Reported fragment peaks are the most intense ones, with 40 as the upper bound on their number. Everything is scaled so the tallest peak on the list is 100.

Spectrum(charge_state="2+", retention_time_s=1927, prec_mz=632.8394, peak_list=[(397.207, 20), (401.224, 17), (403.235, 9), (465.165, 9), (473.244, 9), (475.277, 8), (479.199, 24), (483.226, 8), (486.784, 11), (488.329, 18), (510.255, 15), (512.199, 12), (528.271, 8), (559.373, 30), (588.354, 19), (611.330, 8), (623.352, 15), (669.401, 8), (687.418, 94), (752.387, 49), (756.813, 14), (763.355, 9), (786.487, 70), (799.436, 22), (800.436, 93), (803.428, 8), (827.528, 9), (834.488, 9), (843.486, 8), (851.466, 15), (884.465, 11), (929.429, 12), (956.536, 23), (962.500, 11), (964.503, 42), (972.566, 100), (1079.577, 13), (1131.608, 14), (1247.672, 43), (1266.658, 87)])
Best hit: YEWVQAVLTR
Confidence: 0.90
Not ruled out: none found
Calculated mass: 1263.6612 Da; Intensity explained: 31%; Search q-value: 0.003; Precursor neutral mass: 1263.664 Da; Stretches of unproven order: Y1-E2, Q5-R10
Labelled peaks:
687.42	y6
786.49	y7
972.57	y8
486.78	y8 2+
479.20	b3
669.40	y6-H2O

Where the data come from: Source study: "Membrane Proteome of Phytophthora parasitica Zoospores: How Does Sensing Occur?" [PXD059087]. The biological material was derived from Phytophthora nicotianae. Proteins were subjected to digestion with trypsin. The instrument was timsTOF Pro.